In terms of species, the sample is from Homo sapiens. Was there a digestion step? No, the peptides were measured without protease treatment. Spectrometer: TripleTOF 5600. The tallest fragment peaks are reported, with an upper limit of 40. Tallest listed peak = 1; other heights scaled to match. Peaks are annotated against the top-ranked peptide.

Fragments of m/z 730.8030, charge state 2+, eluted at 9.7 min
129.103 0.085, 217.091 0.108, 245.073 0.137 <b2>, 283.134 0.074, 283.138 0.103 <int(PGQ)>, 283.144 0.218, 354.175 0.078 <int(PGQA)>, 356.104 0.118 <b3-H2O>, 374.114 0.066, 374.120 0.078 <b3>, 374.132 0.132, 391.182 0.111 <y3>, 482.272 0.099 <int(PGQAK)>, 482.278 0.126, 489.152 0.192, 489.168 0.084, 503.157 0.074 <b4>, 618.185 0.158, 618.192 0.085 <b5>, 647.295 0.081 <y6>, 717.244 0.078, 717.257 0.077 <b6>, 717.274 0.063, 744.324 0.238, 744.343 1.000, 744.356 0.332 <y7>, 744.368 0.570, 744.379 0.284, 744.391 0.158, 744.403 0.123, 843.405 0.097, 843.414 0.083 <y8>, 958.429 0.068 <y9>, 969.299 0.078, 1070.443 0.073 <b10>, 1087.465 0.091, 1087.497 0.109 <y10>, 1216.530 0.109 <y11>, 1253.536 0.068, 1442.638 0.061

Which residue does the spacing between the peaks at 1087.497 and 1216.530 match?
A gap of 129.033 fits glutamate (E), residue mass 129.043.

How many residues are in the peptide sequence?
Peptide length = 13 residues.

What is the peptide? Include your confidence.
1. DEEEDVPGQAKDE (99%)

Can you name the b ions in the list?
b2, b3, b4, b5, b6 and b10.

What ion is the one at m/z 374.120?
You are looking at b3 at m/z 374.120, which corresponds to the first 3 residues (DEE), charge 1+.

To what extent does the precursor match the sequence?
Error in ppm: -2.5 (calculated m/z 730.8048).

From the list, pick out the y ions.
y3, y6, y7, y8, y9, y10 and y11.